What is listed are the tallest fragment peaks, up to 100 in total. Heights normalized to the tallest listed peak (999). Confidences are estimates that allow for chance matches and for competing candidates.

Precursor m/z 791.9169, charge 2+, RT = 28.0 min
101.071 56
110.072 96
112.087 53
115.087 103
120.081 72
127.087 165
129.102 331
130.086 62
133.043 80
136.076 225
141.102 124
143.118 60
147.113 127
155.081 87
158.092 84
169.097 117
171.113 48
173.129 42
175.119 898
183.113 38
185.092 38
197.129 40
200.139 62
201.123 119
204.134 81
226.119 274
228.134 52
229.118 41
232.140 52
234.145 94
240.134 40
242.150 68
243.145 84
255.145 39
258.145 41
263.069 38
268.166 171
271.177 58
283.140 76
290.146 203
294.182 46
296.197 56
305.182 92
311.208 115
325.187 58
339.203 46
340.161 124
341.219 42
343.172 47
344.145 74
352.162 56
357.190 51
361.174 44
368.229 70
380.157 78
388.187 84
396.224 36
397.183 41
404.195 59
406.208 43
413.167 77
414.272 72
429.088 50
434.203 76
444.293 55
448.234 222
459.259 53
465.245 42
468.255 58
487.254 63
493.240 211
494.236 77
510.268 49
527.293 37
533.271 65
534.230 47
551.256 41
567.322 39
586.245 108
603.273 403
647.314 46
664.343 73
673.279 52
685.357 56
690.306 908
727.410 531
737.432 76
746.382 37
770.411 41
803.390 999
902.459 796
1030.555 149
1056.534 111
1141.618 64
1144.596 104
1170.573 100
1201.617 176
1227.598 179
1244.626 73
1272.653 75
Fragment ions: y1 +R = 175.119, y2 +D = 290.146, y5 +PSE = 603.273, y6 +S = 690.306, y7 +I = 803.390, y8 +V = 902.459, y9 +K = 1030.555, y10 +N = 1144.596, y11 +G = 1201.617, y12 +A = 1272.653, y13^2 +P = 685.357, y1-NH3 = 158.092, y5-NH3 = 586.245, y6-NH3 = 673.279, b7-NH3 = 664.343, a1 = 129.102, internal GP-CO = 127.087, internal PA-CO = 141.102, internal GP = 155.081, internal PA = 169.097, internal IS-CO = 173.129, internal IS-H2O = 183.113, internal SP = 185.092, internal IS = 201.123, internal GPA = 226.119, internal NK = 243.145, internal GPAG = 283.140, internal PAGN = 340.161, internal PAGNK = 468.255, internal PAGNKV = 567.322, Imm-R-NH3 = 112.087
Ranked matches:
1) [+43.0058]-LGPAGNKVISPSEDR (leaning)
2) LGPAGNK[+43.0058]VISPSEDR (doubtful)
Positional isomers that this scan does not fully resolve.
From protein: Protein kinase C alpha type (PRKCA, P17252)
Location: 310-324
Taxon: Homo sapiens
Measured neutral mass: 1581.819 Da

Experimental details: In terms of species, the sample is from Homo sapiens. Sample details: clinical group: histologically normal; time: adult; material: CD4+ T cells; extract: SDS-PAGE gel protein fractionation; method: gel fractionation, LTQ Orbitrap Velos; fraction: 32. Digest: trypsin. These are HCD spectra.